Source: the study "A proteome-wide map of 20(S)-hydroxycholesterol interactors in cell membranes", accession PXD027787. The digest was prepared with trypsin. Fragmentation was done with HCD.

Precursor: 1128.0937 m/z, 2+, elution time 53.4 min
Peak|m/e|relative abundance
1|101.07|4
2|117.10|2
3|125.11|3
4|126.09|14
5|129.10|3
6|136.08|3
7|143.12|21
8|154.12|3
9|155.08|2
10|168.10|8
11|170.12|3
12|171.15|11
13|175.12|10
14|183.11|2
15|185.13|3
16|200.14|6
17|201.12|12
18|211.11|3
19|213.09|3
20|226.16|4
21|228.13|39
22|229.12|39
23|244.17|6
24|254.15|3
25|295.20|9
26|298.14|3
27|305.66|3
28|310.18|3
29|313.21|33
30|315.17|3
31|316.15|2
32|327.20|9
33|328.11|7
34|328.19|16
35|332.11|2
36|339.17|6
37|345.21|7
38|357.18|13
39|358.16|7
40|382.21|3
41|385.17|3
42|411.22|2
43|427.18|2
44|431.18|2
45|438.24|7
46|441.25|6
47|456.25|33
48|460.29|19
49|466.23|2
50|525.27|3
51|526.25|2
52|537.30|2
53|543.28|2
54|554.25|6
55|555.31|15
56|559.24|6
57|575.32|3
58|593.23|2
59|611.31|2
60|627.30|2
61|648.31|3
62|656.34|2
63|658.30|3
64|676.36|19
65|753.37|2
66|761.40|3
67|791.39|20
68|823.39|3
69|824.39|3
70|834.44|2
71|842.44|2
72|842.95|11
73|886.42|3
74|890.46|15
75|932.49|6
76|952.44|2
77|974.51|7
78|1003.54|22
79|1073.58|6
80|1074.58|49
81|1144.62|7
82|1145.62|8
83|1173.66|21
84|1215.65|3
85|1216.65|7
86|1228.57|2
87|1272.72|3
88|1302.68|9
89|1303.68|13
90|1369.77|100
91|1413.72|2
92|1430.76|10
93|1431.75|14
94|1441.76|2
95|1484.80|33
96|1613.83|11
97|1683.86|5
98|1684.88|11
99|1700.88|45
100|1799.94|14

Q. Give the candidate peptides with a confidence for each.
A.
1. VEVQVSEDPVVALVDTDATLR: 0.99

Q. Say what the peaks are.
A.
y1: 175.12
y4: 460.29
y5: 575.32
y6: 676.36
y7: 791.39
y8: 890.46
y9: 1003.54
y10: 1074.58
y11: 1173.66
y12: 1272.72
y13: 1369.77
y14: 1484.80
y15: 1613.83
y16: 1700.88
y17: 1799.94
b2: 229.12
b3: 328.19
b4: 456.25
b5: 555.31
b8: 886.42
y16-17: 1683.86
b2-18: 211.11
b3-18: 310.18
b4-18: 438.24
b5-18: 537.30
a2: 201.12
int. AL: 185.13
int. VQ-28: 200.14
int. DP: 213.09
int. VQ: 228.13
int. VSE-18: 298.14
int. QVS: 315.17
int. VSE: 316.15
int. VQV: 327.20
int. SED: 332.11
int. EVQ-18: 339.17
int. EVQ: 357.18
int. DPVV: 411.22
int. VSED: 431.18
immonium Q: 101.07

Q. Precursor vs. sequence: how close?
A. The expected m/z is 1128.0919, making the error +1.6 ppm.

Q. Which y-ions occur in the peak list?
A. y1, y4, y5, y6, y7, y8, y9, y10, y11, y12, y13, y14, y15, y16 and y17.

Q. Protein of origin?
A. CD276 antigen (Cd276, Q8VE98), residues 29 to 49.

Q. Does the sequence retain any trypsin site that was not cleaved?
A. Count: 0.